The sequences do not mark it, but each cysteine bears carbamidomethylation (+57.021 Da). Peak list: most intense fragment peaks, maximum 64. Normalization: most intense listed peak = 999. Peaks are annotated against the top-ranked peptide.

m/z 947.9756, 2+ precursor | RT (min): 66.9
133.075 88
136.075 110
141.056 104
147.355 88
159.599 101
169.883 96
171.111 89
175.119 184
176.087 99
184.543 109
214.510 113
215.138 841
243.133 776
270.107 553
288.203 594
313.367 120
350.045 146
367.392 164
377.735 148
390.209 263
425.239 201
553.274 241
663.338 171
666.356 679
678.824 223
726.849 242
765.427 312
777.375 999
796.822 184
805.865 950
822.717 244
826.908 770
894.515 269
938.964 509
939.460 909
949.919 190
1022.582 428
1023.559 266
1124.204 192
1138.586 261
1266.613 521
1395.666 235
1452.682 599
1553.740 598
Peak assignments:
175.119: y1 +R
390.209: y3 +SQ
553.274: y4 +Y
666.356: y5 +L
765.427: y6 +V
1395.666: y11
1452.682: y12 +G
726.849: y12++
1553.740: y13 +T
777.375: y13++
826.908: y14++ +V
243.133: b2 +EL
425.239: b4-H2O
215.138: a2
938.964: parent-H2O++
939.460: parent-NH3++
136.075: imm. Y
Rank 1: ELVTGEEDEKVLYSQR - confident
Modified residues: none; Precursor mass error: +2.5 ppm; Share of listed intensity explained: 57%; Protein match: E3 SUMO-protein ligase RanBP2 (RANBP2, P49792); Location: 2024-2039; Taxon: Homo sapiens; Order not fixed by the main ion series: E1-L2, E6-K10, S14-Q15

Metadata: The sample was taken from Homo sapiens. Sample conditions: material: peripheral blood mononuclear cell nuclear extract; treatment: none (nuclear proteome); extract: nuclear extract, FASP digest; method: label-free, SAX fractionation; fraction: SAX pH 4. Method used for fragmentation: HCD.